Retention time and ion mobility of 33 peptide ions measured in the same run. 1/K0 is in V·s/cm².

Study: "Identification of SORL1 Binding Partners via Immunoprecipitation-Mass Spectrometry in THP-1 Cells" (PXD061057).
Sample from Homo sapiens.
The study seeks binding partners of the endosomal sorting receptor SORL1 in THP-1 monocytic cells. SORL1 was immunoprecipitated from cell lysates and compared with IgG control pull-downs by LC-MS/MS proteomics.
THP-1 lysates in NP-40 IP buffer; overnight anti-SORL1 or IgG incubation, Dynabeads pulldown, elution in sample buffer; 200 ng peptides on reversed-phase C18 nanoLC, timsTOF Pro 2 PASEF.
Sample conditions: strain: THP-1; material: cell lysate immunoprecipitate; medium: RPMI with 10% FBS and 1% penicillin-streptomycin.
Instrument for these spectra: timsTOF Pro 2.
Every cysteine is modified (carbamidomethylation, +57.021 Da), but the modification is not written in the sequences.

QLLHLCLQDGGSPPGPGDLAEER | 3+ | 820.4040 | 50.9 min | 0.921
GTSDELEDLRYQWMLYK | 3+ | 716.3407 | 59.3 min | 0.874
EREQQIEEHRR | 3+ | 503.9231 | 2.6 min | 0.760
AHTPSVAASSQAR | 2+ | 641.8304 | 12.5 min | 0.907
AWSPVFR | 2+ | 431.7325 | 38.2 min | 0.776
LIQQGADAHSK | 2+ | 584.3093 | 9.8 min | 0.927
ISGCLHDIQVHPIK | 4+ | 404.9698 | 31.5 min | 0.766
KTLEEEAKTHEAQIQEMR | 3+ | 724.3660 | 30.9 min | 0.848
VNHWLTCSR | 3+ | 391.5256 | 19.9 min | 0.720
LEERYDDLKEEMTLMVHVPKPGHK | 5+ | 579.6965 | 45.5 min | 0.837
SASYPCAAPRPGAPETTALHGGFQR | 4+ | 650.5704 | 34.5 min | 0.926
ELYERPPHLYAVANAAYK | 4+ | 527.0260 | 39.0 min | 0.818
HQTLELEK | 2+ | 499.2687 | 15.9 min | 0.825
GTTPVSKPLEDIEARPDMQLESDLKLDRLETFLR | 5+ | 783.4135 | 63.8 min | 0.969
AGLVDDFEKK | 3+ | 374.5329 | 29.3 min | 0.702
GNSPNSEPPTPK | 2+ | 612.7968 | 14.8 min | 0.889
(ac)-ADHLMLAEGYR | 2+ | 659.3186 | 44.8 min | 0.945
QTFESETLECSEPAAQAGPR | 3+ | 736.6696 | 37.5 min | 0.940
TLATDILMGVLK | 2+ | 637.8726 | 66.6 min | 0.924
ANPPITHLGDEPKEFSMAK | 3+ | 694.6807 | 38.3 min | 0.924
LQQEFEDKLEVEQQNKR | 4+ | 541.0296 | 29.9 min | 0.804
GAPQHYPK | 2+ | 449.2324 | 2.6 min | 0.787
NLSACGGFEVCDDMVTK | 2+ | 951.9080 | 46.5 min | 1.108
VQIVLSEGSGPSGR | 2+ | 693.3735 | 33.7 min | 0.956
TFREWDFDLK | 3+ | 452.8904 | 47.5 min | 0.742
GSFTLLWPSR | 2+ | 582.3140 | 56.6 min | 0.883
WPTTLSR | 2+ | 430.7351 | 30.7 min | 0.760
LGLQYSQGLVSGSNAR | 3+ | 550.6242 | 41.2 min | 0.841
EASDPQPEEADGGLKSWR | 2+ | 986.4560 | 32.0 min | 1.097
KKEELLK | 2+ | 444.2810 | 0.5 min | 0.769
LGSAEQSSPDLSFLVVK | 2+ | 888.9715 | 57.3 min | 1.070
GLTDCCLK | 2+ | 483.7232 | 23.9 min | 0.805
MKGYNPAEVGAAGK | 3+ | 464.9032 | 21.6 min | 0.761